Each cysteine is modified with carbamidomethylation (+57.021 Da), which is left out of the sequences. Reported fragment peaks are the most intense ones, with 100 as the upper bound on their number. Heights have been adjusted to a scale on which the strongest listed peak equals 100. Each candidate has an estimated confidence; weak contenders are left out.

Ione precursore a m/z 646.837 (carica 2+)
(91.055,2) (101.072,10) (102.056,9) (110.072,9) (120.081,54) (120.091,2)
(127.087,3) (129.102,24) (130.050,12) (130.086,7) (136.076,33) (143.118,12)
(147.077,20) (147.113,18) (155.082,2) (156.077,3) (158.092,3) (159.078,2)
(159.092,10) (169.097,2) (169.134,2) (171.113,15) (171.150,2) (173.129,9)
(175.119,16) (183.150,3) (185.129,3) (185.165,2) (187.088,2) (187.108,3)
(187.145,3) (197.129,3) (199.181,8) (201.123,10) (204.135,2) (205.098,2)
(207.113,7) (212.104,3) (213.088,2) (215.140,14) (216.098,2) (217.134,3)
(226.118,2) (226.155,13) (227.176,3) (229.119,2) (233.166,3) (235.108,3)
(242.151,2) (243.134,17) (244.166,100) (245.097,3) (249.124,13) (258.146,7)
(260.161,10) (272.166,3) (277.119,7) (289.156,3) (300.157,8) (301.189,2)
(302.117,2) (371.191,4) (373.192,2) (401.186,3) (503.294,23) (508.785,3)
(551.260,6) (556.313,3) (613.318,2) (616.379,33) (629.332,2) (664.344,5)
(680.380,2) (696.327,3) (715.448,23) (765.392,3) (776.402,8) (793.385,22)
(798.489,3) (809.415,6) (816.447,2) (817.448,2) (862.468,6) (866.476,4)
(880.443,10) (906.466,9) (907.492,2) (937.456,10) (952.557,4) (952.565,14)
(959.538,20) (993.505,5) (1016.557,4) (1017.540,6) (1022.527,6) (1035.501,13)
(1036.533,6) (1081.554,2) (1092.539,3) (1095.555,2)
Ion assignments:
y1: 175.119
y4: 503.294
y5: 616.379
y6: 715.448
y8: 959.538
y9: 1016.557
y9^2: 508.785
b2: 277.119
y1-NH3: 158.092
y7-CH4SO: 798.489
y9-CH4SO: 952.557
a2: 249.124
int. GPM(ox): 302.117
int. GPM(ox)V: 401.186
Imm-Q: 101.072
Imm-E: 102.056
Imm-F: 120.081
Proposed sequence: FEGPM(ox)VLSQLR, high
Share of listed intensity explained: 27%
Cleavages seen: 6 of 10
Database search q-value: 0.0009
Source protein: Uncharacterized protein (SMACR_04508, A0A8S8ZUT6)
Residues: 686-696
Protein's organism: Sordaria macrospora
Measured neutral mass: 1291.659 Da
Stretches of unproven order: F1-E2, P4-M5, S8-L10

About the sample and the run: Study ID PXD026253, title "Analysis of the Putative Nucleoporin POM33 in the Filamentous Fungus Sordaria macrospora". Sampled organism(s): Sordaria macrospora. The proteins were cleaved with trypsin. Acquired on Q Exactive HF. Charge deconvolution was applied to those fragments whose charge was readable.